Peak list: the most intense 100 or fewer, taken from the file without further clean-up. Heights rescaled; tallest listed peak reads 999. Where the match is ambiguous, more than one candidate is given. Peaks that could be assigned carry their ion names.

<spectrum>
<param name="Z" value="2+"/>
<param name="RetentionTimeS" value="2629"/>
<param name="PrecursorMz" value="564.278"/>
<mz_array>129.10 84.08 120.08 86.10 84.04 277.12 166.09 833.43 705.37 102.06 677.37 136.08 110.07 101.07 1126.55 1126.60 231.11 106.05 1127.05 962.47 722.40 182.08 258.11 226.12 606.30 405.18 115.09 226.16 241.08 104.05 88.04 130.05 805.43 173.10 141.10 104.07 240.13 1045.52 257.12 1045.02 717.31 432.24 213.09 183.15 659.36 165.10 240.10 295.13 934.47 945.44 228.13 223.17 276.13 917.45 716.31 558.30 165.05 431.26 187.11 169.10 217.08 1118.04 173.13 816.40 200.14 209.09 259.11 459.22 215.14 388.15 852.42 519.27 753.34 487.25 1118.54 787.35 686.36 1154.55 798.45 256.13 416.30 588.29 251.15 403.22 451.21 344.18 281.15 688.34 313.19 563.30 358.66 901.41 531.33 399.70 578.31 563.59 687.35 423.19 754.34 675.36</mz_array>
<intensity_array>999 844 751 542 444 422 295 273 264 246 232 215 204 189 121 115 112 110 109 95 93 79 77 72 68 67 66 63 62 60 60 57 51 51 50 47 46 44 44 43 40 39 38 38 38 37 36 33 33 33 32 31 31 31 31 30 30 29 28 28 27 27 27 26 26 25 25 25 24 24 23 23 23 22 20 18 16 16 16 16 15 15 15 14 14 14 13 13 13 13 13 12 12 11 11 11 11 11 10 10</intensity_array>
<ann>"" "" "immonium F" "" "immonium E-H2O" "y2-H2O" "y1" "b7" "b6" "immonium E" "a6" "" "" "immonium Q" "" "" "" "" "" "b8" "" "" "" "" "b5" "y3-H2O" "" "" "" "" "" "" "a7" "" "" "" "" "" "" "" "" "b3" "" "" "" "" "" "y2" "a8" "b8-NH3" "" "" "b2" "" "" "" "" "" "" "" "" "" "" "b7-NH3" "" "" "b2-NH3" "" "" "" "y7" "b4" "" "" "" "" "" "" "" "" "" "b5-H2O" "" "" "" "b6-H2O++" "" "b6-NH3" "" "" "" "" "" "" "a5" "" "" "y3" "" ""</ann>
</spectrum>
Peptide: FQRSSVQEF - 99%
PTMs: none | Chemical formula: C50H74N14O16 | Bonds covered: 7 of 8 | From protein: Synaptobrevin homolog YKT6 (YKT6, O15498) | Protein's organism: Homo sapiens | Measured neutral mass: 1126.541 Da | Order not fixed by the main ion series: F1-Q2

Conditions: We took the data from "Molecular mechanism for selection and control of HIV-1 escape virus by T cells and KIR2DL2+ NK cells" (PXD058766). Organisms in this study: Homo sapiens and Human immunodeficiency virus 1. The sample: strain: CD4.221-C*12:02; material: B lymphoblastoid cells; treatment: HIV-1 NL4-3 PolV472A infection; genotype: virus Pol V472A mutant; time: 3 days post infection; extract: HLA class I peptides (W6/32 immunoprecipitation); fraction: even fraction pool. Protease treatment was omitted before the peptides were measured. The experiment used Q Exactive HF as its mass spectrometer.